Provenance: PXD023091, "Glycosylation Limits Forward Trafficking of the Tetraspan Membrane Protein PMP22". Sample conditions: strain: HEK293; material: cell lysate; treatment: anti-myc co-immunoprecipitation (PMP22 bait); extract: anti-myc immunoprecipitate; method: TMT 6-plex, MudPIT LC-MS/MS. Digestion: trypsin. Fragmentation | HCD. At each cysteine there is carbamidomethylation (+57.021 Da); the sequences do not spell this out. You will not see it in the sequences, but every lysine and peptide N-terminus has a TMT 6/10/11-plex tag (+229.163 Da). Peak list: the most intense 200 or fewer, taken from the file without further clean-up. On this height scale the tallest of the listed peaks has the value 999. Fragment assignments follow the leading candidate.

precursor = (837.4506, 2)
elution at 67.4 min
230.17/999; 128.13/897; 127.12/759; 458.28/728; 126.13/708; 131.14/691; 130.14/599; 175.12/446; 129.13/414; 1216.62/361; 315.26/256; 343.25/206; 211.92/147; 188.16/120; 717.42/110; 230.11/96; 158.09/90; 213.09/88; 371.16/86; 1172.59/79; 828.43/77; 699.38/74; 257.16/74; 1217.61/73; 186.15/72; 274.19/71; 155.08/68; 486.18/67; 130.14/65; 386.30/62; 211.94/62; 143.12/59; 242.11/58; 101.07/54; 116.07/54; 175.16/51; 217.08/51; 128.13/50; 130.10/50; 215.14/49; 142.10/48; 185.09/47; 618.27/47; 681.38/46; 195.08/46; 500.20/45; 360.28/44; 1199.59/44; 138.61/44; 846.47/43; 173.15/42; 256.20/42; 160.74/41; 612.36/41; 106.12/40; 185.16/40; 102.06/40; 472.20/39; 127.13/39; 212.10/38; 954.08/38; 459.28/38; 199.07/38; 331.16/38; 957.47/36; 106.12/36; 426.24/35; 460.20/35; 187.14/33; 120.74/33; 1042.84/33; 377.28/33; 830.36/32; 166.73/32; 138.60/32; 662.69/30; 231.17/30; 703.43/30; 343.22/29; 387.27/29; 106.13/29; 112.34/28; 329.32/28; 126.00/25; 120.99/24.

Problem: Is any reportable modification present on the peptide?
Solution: No.

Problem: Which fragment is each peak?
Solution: 101.07 = Q immonium, 102.06 = E immonium, 126.13 = tag reporter, 127.12 = tag reporter, 127.13 = tag reporter, 128.13 = tag reporter, 128.13 = tag reporter, 129.13 = tag reporter, 130.14 = tag reporter, 130.14 = tag reporter, 131.14 = tag reporter, 155.08 = internal PG, 158.09 = y1-NH3, 175.12 = y1, 185.09 = internal DP-CO, 187.14 = internal TL-CO, 199.07 = internal SE-H2O, 212.10 = internal TQ-H2O, 213.09 = internal DP, 215.14 = internal TL, 217.08 = internal SE, 230.11 = internal TQ, 230.17 = tag ion, 231.17 = tag ion isotope, 242.11 = internal PGS, 257.16 = y2-NH3, 274.19 = y2, 315.26 = a1, 331.16 = internal TQT, 343.25 = b1, 371.16 = internal PGSE, 387.27 = y3, 458.28 = b2, 459.28 = b2 isotope, 460.20 = internal ETQT, 500.20 = internal PGSEE, 612.36 = b4, 681.38 = b5-H2O, 699.38 = b5, 717.42 = y6, 828.43 = b6, 846.47 = y7, 957.47 = b7, 1199.59 = y11-NH3, 1216.62 = y11, 1217.61 = y11 isotope

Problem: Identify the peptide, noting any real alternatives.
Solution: LDPGSEETQTLVR (confident)

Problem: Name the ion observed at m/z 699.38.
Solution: The annotation at m/z 699.38 is b5, which stands for the first 5 residues (LDPGS), charge 1+.

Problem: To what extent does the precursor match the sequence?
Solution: Expected m/z 837.4490; deviation +1.9 ppm.

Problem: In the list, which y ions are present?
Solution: y1, y2, y3, y6, y7 and y11.